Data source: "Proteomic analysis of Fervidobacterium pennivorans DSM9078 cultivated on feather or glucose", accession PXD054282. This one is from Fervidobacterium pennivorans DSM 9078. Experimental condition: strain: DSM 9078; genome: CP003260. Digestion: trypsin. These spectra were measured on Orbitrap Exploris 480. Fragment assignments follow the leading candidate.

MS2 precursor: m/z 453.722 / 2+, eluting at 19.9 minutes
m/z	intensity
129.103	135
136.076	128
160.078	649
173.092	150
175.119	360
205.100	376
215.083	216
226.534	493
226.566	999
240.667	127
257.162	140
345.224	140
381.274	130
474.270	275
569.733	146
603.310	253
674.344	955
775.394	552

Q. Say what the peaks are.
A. 175.119 (y1 +R) | 345.224 (y3 +AV) | 474.270 (y4 +E) | 603.310 (y5 +E) | 674.344 (y6 +A) | 775.394 (y7 +T) | 257.162 (y2-17) | 215.083 (b2-18) | 205.100 (a2) | 173.092 (int(TA))

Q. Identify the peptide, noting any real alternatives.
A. MTAEEAVR (confident)